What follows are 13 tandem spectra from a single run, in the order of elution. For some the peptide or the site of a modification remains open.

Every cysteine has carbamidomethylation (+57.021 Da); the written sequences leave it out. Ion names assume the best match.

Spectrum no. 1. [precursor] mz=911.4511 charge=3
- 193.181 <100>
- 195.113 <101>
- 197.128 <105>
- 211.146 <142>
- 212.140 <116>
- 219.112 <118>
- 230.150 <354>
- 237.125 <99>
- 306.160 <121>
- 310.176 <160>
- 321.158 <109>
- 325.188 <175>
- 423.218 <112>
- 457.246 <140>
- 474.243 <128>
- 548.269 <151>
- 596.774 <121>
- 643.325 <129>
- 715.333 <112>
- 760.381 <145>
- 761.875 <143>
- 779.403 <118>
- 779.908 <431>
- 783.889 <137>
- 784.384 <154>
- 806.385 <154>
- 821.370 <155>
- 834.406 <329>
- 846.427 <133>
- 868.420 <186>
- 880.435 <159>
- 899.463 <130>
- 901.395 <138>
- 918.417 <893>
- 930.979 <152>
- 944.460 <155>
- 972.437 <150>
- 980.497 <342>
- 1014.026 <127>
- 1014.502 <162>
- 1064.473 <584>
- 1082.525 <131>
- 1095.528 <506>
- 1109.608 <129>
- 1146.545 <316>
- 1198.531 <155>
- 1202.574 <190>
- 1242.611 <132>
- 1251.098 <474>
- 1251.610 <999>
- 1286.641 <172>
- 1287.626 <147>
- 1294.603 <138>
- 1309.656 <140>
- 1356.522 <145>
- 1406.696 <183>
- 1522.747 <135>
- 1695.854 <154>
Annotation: y2 +YK 310.176 | y3 +F 457.246 | y6 +YGE 806.385 | y8 +EE 1064.473 | y9(2+) +K 596.774 | y11 +IT 1406.696 | y19(2+) 1202.574 | y20(2+) +P 1251.098 | y20(3+) 834.406 | b2 +TK 230.150 | y20-NH3(2+) 1242.611 | b2-H2O 212.140 | y20(2+) isotope 1251.610
Top hit: TKPLWTRNPDDITKEEYGEFYK as its M+2 isotope
Reliability: 85%
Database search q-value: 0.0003 | From protein: Histidine kinase/HSP90-like ATPase domain-containing protein (DPMN_094843, A0A9D4L5F0)

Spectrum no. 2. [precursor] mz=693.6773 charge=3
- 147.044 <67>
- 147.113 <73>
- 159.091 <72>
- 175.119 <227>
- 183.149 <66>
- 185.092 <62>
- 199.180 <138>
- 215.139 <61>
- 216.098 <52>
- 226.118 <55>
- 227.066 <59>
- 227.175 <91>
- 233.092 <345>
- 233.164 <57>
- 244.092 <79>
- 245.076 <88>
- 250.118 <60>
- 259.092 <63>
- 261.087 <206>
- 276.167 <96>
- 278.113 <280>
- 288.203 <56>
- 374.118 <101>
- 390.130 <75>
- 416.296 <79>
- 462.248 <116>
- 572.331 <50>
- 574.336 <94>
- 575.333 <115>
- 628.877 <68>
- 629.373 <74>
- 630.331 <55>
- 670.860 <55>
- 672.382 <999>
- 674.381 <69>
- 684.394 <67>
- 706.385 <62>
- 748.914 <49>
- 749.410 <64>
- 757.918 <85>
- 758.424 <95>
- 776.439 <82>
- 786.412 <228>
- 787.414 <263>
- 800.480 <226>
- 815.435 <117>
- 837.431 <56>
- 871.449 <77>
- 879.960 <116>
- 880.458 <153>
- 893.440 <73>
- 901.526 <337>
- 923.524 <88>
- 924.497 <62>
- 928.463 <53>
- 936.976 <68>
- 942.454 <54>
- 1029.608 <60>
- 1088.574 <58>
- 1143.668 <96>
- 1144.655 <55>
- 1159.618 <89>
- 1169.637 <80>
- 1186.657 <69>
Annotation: no ion series assigned
Top hit: unknown

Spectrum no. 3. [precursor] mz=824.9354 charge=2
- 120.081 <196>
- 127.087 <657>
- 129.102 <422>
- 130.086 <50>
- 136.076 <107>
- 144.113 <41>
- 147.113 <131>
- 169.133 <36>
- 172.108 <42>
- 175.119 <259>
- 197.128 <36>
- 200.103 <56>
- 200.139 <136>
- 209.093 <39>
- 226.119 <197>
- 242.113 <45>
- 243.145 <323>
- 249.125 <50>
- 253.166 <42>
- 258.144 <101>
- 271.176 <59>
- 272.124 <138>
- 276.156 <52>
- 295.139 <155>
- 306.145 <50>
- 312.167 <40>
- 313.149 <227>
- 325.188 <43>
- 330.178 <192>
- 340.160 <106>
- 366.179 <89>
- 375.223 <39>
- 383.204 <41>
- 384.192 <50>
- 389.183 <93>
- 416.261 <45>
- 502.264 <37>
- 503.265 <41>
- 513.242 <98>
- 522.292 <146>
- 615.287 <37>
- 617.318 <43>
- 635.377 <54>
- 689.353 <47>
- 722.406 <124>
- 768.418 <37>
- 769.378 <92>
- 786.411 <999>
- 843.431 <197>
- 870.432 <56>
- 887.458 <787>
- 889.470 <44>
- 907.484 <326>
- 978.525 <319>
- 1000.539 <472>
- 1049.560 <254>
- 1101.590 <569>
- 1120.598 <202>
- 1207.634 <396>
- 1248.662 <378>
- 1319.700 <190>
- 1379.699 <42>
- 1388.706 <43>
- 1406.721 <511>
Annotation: y1 +R 175.119 | y3 +QI 416.261 | y6 +GSE 689.353 | y7 +P 786.411 | y8 +T 887.458 | y9 +I 1000.539 | y10 +T 1101.590 | y11 +F 1248.662 | y12 +A 1319.700 | y13 +S 1406.721 | b2 +AK(carb) 243.145 | b3 +S 330.178 | b12(2+) 617.318 | y2-NH3 271.176 | y7-NH3 769.378 | y8-NH3 870.432 | y13-H2O 1388.706 | b2-NH3 226.119 | b3-H2O 312.167 | b3-NH3 313.149 | b4-H2O 383.204 | b4-NH3 384.192 | internal-PGS 242.113 | internal-FT 249.125 | internal-SAF 306.145 | immonium F 120.081
Top hit: AK(carb)SAFTITPGSEQIR
Reliability: 85%

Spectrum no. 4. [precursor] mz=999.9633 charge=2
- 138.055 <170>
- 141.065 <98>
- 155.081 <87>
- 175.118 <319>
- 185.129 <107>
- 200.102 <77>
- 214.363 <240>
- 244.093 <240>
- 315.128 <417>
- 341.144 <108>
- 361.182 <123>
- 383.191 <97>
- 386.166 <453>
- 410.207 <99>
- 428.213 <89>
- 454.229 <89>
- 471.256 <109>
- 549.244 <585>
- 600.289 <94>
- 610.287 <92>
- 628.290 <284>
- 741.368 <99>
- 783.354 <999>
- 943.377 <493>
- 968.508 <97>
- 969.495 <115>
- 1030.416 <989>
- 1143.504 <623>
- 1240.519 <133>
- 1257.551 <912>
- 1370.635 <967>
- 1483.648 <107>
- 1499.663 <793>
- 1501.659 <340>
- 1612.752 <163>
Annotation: y1 +R 175.118 | y3 +GE 361.182 | y5 +GM 549.244 | y7 +PH 783.354 | y8 +C 943.377 | y9 +S 1030.416 | y10 +L 1143.504 | y11 +N 1257.551 | y12 +L 1370.635 | y13 +E 1499.663 | y14 +L 1612.752 | b3 +AGA 200.102 | b4 +D 315.128 | b5 +A 386.166 | b7 +LE 628.290 | b8 +L 741.368 | b10 +NL 968.508 | y11-NH3 1240.519 | b7-H2O 610.287 | internal-AL 185.129 | internal-GAD 244.093
Top hit: AGADALELNLSCPHGMGER as its M+1 isotope
Reliability: 99%
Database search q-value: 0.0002 | From protein: Dihydropyrimidine dehydrogenase [NADP(+)] (DPMN_064055, A0A9D4CCY5)

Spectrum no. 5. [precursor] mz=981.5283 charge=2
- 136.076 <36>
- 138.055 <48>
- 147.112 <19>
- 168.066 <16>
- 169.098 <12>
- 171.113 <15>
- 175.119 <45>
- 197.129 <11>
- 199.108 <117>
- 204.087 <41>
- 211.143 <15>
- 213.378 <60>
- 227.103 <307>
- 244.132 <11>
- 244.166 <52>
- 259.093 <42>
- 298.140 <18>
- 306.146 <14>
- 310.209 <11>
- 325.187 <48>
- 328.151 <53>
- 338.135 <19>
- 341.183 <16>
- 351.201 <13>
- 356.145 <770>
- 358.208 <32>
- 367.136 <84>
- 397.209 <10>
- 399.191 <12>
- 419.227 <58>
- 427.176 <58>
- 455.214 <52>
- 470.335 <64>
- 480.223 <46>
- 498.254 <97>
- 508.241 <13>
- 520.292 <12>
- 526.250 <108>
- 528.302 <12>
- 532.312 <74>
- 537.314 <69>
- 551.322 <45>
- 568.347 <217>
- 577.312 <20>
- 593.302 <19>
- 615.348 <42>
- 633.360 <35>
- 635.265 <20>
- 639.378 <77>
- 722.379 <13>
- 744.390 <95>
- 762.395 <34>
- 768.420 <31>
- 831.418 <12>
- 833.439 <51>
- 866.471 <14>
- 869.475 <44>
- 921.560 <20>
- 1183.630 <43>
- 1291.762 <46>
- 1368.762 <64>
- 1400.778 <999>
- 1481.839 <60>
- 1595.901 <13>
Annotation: y1 +R 175.119 | y5 537.314 | y9 921.560 | y11 +FD 1183.630 | y13 +GK 1368.762 | y14 +L 1481.839 | b3 +DNH 367.136 | b4 +L 480.223 | b5 +L 593.302 | b10(2+) 577.312 | y5-NH3 520.292 | y6-NH3 633.360
Top hit: DNHLLGKFDLTGIPPAPR as its M+1 isotope
Reliability: 65%

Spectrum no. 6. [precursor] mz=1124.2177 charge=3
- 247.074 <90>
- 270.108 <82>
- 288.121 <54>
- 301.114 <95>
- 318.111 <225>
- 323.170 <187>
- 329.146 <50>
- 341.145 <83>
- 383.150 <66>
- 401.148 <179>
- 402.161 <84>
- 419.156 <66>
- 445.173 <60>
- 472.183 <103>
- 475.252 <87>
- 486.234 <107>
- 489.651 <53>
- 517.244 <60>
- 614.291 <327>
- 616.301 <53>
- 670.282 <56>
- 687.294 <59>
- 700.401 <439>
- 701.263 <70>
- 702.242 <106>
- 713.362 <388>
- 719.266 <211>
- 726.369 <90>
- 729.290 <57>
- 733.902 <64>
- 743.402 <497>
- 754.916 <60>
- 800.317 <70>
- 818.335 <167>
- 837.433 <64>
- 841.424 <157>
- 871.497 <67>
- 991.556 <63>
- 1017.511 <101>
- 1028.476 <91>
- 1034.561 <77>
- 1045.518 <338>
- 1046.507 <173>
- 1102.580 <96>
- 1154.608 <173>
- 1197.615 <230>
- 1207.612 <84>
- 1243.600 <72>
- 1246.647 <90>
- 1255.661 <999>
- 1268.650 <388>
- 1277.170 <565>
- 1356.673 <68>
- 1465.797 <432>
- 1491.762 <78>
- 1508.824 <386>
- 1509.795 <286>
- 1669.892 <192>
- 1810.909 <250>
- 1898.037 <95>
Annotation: y5 475.252 | y7 +PK(carb) 743.402 | y8 +K 871.497 | y9 +Y 1034.561 | y10 +Y 1197.615 | y13 +PTI 1508.824 | y13(2+) 754.916 | y22(2+) 1277.170 | b2 +MD 247.074 | b3 +A 318.111 | b4 +T 419.156 | b7 +AND 719.266 | b8 +V 818.335 | y7-NH3 726.369 | y22-NH3(2+) 1268.650 | b4-H2O 401.148 | b5-H2O 472.183 | b7-H2O 701.263 | b7-NH3 702.242 | b8-H2O 800.317 | internal-DAT-H2O 270.108 | internal-DAT 288.121 | internal-AND 301.114 | internal-PPQ 323.170 | internal-NDV 329.146 | internal-TAND 402.161 | internal-PPQY 486.234 | internal-PPQYQ 614.291 | internal-PPQYQV 713.362
Top hit: MDATANDVPPQYQVQGFPTIYYKPK(carb)GSSPK
Reliability: 25%
Competing matches: MDATANDVPPQYQVQGFPTIYYK(carb)PKGSSPK (10%)

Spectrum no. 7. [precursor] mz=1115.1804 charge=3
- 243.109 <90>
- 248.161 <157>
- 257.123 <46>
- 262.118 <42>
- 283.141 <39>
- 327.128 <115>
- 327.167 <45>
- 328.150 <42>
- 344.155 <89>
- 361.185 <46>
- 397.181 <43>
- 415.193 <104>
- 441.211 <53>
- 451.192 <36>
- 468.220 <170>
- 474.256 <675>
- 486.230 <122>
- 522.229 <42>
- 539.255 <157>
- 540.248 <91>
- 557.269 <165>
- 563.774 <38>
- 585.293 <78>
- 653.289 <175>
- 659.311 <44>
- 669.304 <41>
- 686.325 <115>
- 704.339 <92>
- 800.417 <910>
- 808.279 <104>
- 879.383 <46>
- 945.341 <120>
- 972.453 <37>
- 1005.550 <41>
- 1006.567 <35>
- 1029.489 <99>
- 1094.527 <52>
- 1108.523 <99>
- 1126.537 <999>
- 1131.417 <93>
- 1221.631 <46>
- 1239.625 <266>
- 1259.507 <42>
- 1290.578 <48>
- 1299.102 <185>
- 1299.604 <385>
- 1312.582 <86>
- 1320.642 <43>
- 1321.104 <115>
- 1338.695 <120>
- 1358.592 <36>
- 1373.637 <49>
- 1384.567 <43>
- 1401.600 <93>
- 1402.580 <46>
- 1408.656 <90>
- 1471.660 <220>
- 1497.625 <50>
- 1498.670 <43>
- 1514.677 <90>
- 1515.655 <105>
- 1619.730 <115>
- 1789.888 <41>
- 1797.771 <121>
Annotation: y2 +TK 248.161 | y4 +PE 474.256 | y7 +PTQ 800.417 | y10 +GGD 1029.489 | y11 +P 1126.537 | y11(2+) 563.774 | y12 +L 1239.625 | y13 +V 1338.695 | b6 486.230 | b7 +A 557.269 | b8 +F 704.339 | b24(2+) 1321.104 | y5-NH3 585.293 | y11-H2O 1108.523 | b4-H2O 283.141 | b6-H2O 468.220 | b7-H2O 539.255 | b7-NH3 540.248 | b8-H2O 686.325 | b24-NH3(2+) 1312.582 | internal-GGQ 243.109 | internal-GQA 257.123 | internal-PGGD 327.128 | internal-PTQ 327.167 | internal-PET 328.150 | internal-TGGQ 344.155 | internal-PQCCFD 808.279
Top hit: AATGGQAFPQCCFDHWK(carb)VLPGGDPTQPETK
Reliability: 40%

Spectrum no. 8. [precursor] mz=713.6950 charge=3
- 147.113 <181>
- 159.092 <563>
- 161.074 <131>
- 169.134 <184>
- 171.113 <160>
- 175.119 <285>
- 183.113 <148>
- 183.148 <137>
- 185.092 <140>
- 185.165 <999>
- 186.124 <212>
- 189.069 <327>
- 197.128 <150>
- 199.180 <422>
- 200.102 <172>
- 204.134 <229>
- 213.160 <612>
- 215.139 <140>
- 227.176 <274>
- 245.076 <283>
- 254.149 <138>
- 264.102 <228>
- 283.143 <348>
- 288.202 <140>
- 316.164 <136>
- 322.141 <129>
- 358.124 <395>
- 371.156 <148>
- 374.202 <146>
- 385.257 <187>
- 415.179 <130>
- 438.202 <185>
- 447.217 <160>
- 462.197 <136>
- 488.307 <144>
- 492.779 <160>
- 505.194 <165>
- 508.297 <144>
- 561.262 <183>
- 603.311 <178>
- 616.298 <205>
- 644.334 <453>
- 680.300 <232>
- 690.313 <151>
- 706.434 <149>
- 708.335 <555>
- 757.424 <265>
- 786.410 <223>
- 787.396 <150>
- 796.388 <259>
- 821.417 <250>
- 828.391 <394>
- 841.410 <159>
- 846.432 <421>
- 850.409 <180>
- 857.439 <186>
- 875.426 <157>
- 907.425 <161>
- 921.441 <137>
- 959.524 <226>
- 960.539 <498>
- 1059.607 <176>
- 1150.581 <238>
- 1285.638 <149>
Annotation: no ion series assigned
Top hit: none found

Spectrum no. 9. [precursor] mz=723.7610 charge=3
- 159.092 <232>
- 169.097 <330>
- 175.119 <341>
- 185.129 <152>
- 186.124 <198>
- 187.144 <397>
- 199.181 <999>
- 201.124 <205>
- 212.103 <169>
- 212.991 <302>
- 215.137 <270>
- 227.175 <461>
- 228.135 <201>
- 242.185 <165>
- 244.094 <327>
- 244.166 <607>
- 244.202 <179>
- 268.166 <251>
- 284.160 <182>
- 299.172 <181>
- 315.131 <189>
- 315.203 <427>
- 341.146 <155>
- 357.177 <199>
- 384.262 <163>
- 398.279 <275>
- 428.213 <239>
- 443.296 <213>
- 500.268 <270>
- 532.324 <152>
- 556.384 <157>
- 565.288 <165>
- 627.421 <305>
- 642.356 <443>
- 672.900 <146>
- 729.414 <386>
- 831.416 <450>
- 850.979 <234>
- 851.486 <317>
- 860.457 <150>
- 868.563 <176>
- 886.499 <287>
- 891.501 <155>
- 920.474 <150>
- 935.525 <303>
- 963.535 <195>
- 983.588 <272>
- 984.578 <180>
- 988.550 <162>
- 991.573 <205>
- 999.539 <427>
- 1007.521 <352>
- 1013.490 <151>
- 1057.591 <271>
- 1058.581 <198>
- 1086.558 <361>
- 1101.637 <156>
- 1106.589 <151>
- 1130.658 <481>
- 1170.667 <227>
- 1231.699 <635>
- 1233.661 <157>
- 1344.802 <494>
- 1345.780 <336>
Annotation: y2 +PK 244.166 | y3 +A 315.203 | y4 +K 443.296 | y5 +L 556.384 | y6 +A 627.421 | y8 +QL 868.563 | y9 +D 983.588 | y10 +F 1130.658 | y11 +T 1231.699 | y12 +L 1344.802 | y12(2+) 672.900 | y16(2+) 850.979 | y17(2+) +A 886.499 | b2 +IL 227.175 | b3 +K(carb) 398.279 | y18-NH3(2+) 963.535 | b12-H2O(2+) 642.356 | a2 199.181 | internal-GGE 244.094 | internal-AGGE 315.131 | internal-DQL 357.177 | internal-ALKA 384.262 | internal-DQLA 428.213 | y16(2+) isotope 851.486
Top hit: ILK(carb)AGGEILTFDQLALKAPK
Reliability: 90%
From protein: Large ribosomal subunit protein uL15/eL18 domain-containing protein (DPMN_035853, A0A9D4MBF6)

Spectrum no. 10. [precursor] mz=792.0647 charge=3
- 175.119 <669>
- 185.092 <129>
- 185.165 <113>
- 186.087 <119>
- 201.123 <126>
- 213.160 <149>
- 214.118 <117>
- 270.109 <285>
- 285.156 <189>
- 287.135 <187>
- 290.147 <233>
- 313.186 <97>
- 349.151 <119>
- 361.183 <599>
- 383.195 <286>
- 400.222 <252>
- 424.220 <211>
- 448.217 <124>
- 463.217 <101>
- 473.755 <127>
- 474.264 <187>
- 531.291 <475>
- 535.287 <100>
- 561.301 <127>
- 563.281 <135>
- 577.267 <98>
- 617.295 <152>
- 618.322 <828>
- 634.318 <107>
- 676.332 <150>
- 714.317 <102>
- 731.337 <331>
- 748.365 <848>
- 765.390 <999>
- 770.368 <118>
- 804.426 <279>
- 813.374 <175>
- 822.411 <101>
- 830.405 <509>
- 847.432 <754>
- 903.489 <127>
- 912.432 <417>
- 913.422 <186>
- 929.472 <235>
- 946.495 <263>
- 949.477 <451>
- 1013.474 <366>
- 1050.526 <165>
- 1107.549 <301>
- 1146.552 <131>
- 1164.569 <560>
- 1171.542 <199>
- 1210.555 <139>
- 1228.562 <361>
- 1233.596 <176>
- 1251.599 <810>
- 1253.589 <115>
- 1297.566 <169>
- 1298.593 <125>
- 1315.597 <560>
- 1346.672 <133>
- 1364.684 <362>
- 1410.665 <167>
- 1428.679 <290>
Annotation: y1 +R 175.119 | y2 +D 290.147 | y3 +A 361.183 | y4 +I 474.264 | y5 +G 531.291 | y6 +S 618.322 | y7 +F 765.390 | y7(2+) 383.195 | y8 +M(ox) 912.432 | y9 +T 1013.474 | y11 +GT 1171.542 | y12 +G 1228.562 | y13 +S 1315.597 | y14 +L 1428.679 | b2 +(carb)-KD 287.135 | b3 +L 400.222 | b4 +Y 563.281 | b5 +A 634.318 | b6 +N 748.365 | b7 +V 847.432 | b7(2+) 424.220 | b8 +V 946.495 | b8(2+) 473.755 | y9-CH4SO 949.477 | y10-CH4SO 1050.526 | y11-CH4SO 1107.549 | y11-H2O(2+) 577.267 | y12-CH4SO 1164.569 | y12-H2O 1210.555 | y13-CH4SO 1251.599 | y14-CH4SO 1364.684 | y14-H2O 1410.665 | b2-NH3 270.109 | b5-NH3 617.295 | b6-NH3 731.337 | b7-NH3 830.405 | b8-NH3 929.472 | a4 535.287 | internal-VL-CO 185.165 | internal-AN 186.087 | internal-LS 201.123 | internal-VL 213.160 | internal-NV 214.118 | internal-ANV 285.156 | internal-NVV 313.186 | internal-YAN 349.151 | internal-YANV 448.217 | internal-DLYA 463.217
Top hit: (carb)-KDLYANVVLSGGTTM(ox)FSGIADR
Reliability: 50%
Competing matches: K(carb)DLYANVVLSGGTTM(ox)FSGIADR (40%)
From protein: Actin (DPMN_090958, A0A9D4QYS5)

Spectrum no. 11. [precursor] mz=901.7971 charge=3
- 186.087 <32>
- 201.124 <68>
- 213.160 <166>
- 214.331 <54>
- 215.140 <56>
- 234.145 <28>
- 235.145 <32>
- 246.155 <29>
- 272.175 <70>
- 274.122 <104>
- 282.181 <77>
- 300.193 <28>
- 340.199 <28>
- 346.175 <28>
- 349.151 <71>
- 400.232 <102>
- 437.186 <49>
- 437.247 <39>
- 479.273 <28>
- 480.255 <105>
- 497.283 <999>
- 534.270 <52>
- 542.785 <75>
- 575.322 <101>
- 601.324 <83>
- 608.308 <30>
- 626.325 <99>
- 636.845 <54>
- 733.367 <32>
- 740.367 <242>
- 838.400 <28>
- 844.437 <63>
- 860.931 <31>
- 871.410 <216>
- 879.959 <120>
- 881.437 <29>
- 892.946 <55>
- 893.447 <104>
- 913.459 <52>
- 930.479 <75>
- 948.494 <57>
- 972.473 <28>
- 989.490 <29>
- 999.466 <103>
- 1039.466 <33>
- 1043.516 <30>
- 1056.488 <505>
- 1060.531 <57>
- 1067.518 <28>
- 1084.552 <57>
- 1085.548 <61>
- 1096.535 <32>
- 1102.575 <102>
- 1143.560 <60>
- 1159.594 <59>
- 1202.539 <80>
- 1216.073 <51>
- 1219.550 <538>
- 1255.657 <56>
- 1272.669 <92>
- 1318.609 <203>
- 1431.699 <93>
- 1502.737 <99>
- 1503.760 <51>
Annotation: y2 +AR 246.155 | y4 +PG 400.232 | y5 +P 497.283 | y6 +E 626.325 | y7 +N 740.367 | y8 +M 871.410 | y9 +Q 999.466 | y10 +G 1056.488 | y11 +Y 1219.550 | y12 +V 1318.609 | y13 +L 1431.699 | y14 +A 1502.737 | y17(2+) +SK(carb)V 930.479 | b2 +VI 213.160 | b3 +S 300.193 | b8 844.437 | b10 +SK(carb) 1102.575 | b11(2+) +V 601.324 | b12 +A 1272.669 | b12(2+) 636.845 | y5-NH3 480.255 | y6-H2O 608.308 | y10-NH3 1039.466 | y11-NH3 1202.539 | y18-NH3(2+) 972.473 | b3-H2O 282.181 | b9-H2O 913.459 | b10-H2O 1084.552 | b10-NH3 1085.548 | b10-H2O(2+) 542.785 | b12-NH3 1255.657 | b21-H2O(2+) 1143.560 | internal-GQ 186.087 | internal-IS 201.124 | internal-LT 215.140 | internal-YGQ 349.151
Top hit: VISLTDNTSK(carb)VALVYGQMNEPPGAR
Reliability: 90%
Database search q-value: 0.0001

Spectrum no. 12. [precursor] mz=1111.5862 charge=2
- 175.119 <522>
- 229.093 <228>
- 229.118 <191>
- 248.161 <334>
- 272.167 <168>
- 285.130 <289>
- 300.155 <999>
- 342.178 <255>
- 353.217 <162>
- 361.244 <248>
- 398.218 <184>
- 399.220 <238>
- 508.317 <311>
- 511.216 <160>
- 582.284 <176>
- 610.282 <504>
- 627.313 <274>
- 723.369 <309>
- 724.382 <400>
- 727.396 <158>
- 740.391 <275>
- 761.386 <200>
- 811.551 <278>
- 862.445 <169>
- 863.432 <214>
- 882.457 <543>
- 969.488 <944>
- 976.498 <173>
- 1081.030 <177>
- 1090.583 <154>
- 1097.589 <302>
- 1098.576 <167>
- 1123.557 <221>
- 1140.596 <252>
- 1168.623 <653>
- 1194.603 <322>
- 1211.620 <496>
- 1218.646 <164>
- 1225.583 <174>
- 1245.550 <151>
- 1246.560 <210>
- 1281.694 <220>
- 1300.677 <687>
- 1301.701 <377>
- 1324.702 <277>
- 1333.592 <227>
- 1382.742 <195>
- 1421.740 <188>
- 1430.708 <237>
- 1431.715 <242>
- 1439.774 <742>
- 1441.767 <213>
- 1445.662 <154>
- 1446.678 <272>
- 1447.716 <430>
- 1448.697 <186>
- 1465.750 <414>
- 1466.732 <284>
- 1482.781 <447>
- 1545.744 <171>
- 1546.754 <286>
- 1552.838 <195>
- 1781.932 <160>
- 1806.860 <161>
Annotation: y2 +TK 248.161 | y3 +L 361.244 | y4 +F 508.317 | y6 +SE 724.382 | y8 +GT 882.457 | y9 +S 969.488 | y10 +K(carb) 1140.596 | y11 +A 1211.620 | y12 +I 1324.702 | y14 +GT 1482.781 | b3 +ADL 300.155 | b4 +V 399.220 | b6 +NN 627.313 | b7 +L 740.391 | y10-NH3 1123.557 | y11-NH3 1194.603 | y14-NH3 1465.750 | b6-NH3 610.282 | b7-NH3 723.369 | internal-NN 229.093 | internal-DL 229.118 | internal-NNL 342.178
Top hit: ADLVNNLGTIAK(carb)SGTSEFLTK
Reliability: 90%
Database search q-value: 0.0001 | From protein: Histidine kinase/HSP90-like ATPase domain-containing protein (DPMN_005153, A0A9D4MS56)

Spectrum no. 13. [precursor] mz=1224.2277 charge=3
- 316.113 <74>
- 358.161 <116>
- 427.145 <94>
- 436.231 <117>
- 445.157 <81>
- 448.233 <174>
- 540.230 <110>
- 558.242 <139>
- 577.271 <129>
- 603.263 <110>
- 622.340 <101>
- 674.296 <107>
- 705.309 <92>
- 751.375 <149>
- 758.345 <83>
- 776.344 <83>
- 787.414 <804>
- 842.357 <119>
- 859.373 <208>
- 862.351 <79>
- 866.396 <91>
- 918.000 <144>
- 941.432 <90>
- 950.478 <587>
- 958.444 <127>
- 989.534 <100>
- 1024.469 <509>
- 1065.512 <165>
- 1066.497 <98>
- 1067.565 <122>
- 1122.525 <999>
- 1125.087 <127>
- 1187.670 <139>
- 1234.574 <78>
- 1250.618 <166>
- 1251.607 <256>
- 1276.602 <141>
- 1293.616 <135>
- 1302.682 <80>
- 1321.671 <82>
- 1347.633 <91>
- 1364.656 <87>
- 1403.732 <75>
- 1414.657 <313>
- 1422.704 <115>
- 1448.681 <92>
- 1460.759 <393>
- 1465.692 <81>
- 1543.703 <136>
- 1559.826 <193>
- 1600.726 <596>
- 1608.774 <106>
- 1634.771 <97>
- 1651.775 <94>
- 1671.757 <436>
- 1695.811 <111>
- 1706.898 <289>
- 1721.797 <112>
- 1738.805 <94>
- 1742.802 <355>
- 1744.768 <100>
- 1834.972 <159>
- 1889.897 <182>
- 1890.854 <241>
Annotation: y3 +CLR 448.233 | y4 +E 577.271 | y6 +PL 787.414 | y7 +Y 950.478 | y8 +D 1065.512 | y9 +G 1122.525 | y10 +K(carb) 1293.616 | y11 +A 1364.656 | y12 +T 1465.692 | y14 +GE 1651.775 | y15 +S 1738.805 | b6 603.263 | b7 +A 674.296 | b9 +NA 859.373 | b10 +V 958.444 | y10-NH3 1276.602 | y11-NH3 1347.633 | y12-NH3 1448.681 | y14-NH3 1634.771 | y15-NH3 1721.797 | b9-NH3 842.357 | b10-NH3 941.432
Top hit: AETSDVANAVLDGADCVMLSGETAK(carb)GDYPLECLR
Reliability: 40%

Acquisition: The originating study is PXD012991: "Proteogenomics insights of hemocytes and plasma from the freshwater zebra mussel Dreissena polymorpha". The sample derives from Dreissena polymorpha. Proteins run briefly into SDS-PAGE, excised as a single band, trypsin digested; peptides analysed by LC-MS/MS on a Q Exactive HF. Proteolysis: trypsin.